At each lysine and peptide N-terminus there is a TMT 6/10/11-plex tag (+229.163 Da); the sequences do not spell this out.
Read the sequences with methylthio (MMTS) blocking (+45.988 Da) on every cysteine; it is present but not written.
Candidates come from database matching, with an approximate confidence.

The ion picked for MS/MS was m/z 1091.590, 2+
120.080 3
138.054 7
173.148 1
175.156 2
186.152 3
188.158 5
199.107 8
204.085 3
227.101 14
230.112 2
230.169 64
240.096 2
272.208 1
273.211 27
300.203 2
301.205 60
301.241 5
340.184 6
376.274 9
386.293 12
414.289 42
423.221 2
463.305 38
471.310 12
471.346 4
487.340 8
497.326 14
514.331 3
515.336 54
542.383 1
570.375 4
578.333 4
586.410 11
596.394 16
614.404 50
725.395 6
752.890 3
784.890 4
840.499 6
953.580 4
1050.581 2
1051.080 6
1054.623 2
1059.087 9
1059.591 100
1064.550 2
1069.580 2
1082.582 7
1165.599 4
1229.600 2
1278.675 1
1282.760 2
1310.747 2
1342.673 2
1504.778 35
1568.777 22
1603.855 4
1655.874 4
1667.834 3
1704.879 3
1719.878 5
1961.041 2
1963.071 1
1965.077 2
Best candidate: ALTVPELTQQM[Oxidation]FDSK
Chance of being right: 99%
PTMs: oxidation on M11; Elemental formula: C91[13C]8H162N20[15N]2O30S; Theoretical neutral mass: 2181.1757 Da; Bonds covered: 12 of 14; Observed mass: 2181.165 Da
Matched peaks: 120.080 (imm(F)); 199.107 (int(PE-CO)); 227.101 (int(PE)); 230.112 (int(TQ)); 230.169 (tag ion); 273.211 (a1); 301.205 (b1); 340.184 (int(PEL)); 376.274 (y1); 386.293 (a2); 414.289 (b2); 463.305 (y2); 487.340 (a3); 497.326 (b3-H2O); 515.336 (b3); 578.333 (y3); 586.410 (a4); 596.394 (b4-H2O); 614.404 (b4); 725.395 (y4); 752.890 (y11-CH4SO^2); 784.890 (y11^2); 840.499 (b6); 953.580 (b7); 1054.623 (b8); 1059.591 (precursor-CH4SO^2); 1064.550 (y7-CH4SO); 1082.582 (precursor-H2O^2); 1165.599 (y8-CH4SO); 1229.600 (y8); 1278.675 (y9-CH4SO); 1310.747 (b10); 1342.673 (y9); 1504.778 (y11-CH4SO); 1568.777 (y11); 1655.874 (b13-CH4SO); 1667.834 (y12); 1719.878 (b13)

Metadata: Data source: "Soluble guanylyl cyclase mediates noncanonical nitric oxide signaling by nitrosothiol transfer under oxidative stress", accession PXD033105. Species listed for the study: Mus musculus and Rattus norvegicus. The digestion used trypsin. The instrument was Q Exactive HF.